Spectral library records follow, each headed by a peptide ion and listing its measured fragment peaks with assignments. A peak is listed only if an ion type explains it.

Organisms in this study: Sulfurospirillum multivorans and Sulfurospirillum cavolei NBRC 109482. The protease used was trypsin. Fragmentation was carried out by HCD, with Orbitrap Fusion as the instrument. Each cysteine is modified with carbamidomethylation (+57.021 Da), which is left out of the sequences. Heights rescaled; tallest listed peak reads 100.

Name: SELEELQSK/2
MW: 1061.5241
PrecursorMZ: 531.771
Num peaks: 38
129.1023 25 y1-H2O
130.0863 4 y1-NH3
147.1129 7 y1
189.0871 85 a2
199.0714 3 b2-H2O
215.1391 14 int EL-CO
216.1344 3 y2-H2O
217.0819 100 b2
225.1234 4 int EL-H2O
234.1449 19 y2
242.1500 4 int LQ
243.1340 18 int EL
259.0925 5 int EE
312.1555 4 b3-H2O
330.1660 10 b3
344.1929 8 y3-H2O
345.1770 11 y3-NH3
353.1821 3 int ELQ-H2O
354.1661 5 int ELE-H2O
362.2036 16 y3
371.1926 4 int ELQ
372.1767 12 int ELE
423.7323 6 y7++
441.1986 2 b4-H2O
459.2087 3 b4
475.2880 24 y4
485.2609 5 int LEEL
500.2356 3 int EELQ
570.2406 2 b5-H2O
586.3204 7 y5-H2O
604.3310 49 y5
715.3633 14 y6-H2O
733.3739 76 y6
828.4475 4 y7-H2O
829.4347 2 y7-NH3
846.4581 96 y7
957.4901 4 y8-H2O
975.5023 2 y8
Probability: 99%

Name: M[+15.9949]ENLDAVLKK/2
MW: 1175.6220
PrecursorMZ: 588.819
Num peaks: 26
129.1023 100 y1-H2O
130.0863 16 y1-NH3
147.1129 35 y1
213.0871 10 b2-CH4SO
249.0905 30 a2
259.0748 14 b2-H2O
275.2078 28 y2
277.0853 34 b2
286.1397 8 int DAV
327.1299 8 b3-CH4SO
388.2920 24 y3
391.1284 23 b3
399.2239 6 int LDAV
487.3609 10 y4
504.2130 9 b4
556.8199 46 p-CH4SO++
558.3981 28 y5
580.3079 10 p-NH3++
619.2403 8 b5
673.4254 39 y6
725.3481 7 b7-CH4SO
786.5096 27 y7
789.3467 7 b7
883.5260 8 y8-NH3
900.5528 58 y8
1029.5958 14 y9
Probability: 99%

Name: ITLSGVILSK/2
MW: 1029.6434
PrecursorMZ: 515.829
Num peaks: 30
129.1023 10 y1-H2O
130.0863 4 y1-NH3
147.1129 10 y1
173.1285 7 int LS-CO
187.1442 84 a2
197.1286 31 b2-H2O
201.1235 8 int LS
215.1391 57 b2
216.1344 3 y2-H2O
234.1450 14 y2
244.1293 7 int SGV
270.1813 5 int GVI
310.2126 12 b3-H2O
329.2184 8 y3-H2O
347.2290 24 y3
357.2134 20 int LSGV
442.3029 7 y4-H2O
450.2819 3 y9-H2O++
460.3134 21 y4
553.3351 6 b6-H2O
559.3823 3 y5
571.3457 4 b6
616.4037 29 y6
666.4202 3 b7-H2O
685.4256 3 y7-H2O
703.4360 82 y7
798.5101 5 y8-H2O
816.5202 100 y8
899.5580 6 y9-H2O
917.5679 55 y9
Probability: 99%

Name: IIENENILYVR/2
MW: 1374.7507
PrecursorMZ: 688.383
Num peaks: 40
136.0758 4 Y immonium
175.1191 15 y1
199.1806 91 a2
215.1391 5 int IE-CO
216.0980 12 int EN-CO
226.0824 5 int EN-H2O
227.1756 32 b2
243.1341 7 int IE
244.0929 7 int EN
274.1875 10 y2
341.2183 2 int NIL
355.1250 2 int ENE-H2O
356.2181 5 b3
357.1771 3 int IEN
358.1359 2 int NEN
373.1357 3 int ENE
420.2245 2 y3-NH3
437.2512 26 y3
470.2616 2 b4
471.2202 2 int NENI
486.2202 2 int IENE
487.1791 2 int ENEN
550.3357 33 y4
599.3049 2 b5
663.4201 12 y5
696.3201 3 b6-NH3
713.3480 3 b6
760.4362 2 y6-NH3
777.4631 28 y6
809.4072 2 b7-NH3
826.4331 2 b7
888.5014 2 y7-H2O
906.5060 18 y7
1003.5231 4 y8-NH3
1020.5486 45 y8
1131.5813 11 y9-H2O
1132.5690 13 y9-NH3
1149.5911 100 y9
1245.6508 2 y10-NH3
1262.6764 9 y10
Probability: 99%